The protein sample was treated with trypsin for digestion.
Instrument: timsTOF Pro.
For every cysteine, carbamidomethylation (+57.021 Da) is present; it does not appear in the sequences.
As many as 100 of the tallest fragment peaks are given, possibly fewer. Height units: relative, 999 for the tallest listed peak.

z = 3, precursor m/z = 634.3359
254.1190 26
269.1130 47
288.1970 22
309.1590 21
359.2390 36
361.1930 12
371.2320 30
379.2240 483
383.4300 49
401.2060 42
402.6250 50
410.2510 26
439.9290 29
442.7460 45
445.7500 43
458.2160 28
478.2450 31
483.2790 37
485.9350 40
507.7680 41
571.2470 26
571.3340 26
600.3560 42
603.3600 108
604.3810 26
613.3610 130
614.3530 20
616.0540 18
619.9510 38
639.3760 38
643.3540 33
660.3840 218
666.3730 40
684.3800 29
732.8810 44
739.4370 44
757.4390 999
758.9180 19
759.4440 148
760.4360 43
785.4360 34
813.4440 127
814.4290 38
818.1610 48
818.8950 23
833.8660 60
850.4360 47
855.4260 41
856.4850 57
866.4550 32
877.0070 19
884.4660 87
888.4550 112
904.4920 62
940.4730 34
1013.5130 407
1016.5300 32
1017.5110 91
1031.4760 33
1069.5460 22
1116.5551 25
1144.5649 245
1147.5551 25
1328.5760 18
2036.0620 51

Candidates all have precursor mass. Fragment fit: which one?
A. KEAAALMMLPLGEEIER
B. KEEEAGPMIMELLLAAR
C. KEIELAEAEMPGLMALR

C, KEIELAEAEMPGLMALR.

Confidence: 0.99
Peak labels: 359.2390 y3, 371.2320 b3, 379.2240 y7++, 442.7460 b8++, 603.3600 y5, 613.3610 b5, 643.3540 y6-NH3, 660.3840 y6, 666.3730 b6-H2O, 684.3800 b6, 757.4390 y7, 785.4360 a7, 813.4440 b7, 855.4260 b16-NH3++, 866.4550 b8-H2O, 884.4660 b8, 1013.5130 b9, 1017.5110 y9, 1116.5551 a10, 1144.5649 b10